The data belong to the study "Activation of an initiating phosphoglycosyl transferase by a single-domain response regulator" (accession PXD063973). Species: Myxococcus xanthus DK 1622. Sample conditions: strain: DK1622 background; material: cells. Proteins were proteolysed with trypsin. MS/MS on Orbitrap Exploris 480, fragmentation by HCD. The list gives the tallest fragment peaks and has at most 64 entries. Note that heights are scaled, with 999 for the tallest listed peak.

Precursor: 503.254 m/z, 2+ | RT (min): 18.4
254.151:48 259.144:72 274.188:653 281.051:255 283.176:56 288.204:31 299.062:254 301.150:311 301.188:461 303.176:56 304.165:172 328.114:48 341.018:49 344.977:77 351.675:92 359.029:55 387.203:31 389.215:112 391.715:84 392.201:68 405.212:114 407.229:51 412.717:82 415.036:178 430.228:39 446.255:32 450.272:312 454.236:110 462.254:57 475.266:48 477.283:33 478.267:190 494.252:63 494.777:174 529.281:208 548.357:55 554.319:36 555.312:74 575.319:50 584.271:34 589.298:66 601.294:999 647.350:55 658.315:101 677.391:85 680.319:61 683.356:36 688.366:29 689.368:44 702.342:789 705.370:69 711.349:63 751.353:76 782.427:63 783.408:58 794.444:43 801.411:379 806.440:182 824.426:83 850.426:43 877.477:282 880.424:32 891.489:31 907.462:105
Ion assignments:
* 274.19 = y2 +VR
* 389.22 = y3 +D
* 601.29 = y5 +PD
* 301.15 = y5²⁺
* 702.34 = y6 +T
* 351.68 = y6²⁺
* 801.41 = y7 +V
* 304.17 = b3 +GFV
* 405.21 = b4 +T
* 584.27 = y5-NH3
* 392.20 = y7-H2O²⁺
* 387.20 = b4-H2O
* 494.25 = parent-H2O²⁺
* 328.11 = internal PDD
Possible identities: {"GFVTPDDVR": "near certain"}
Modifications: none; Elemental formula: C44H68N12O15; Theoretical neutral mass: 1004.4927 Da; Explained intensity: 44%; Bond coverage: 5 of 8; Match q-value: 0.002; Protein match: Transcriptional regulator (MXAN_2475, Q1D9H8); Taxon: Myxococcus xanthus; Stretches of unproven order: G1-F2, P5-D6, V8-R9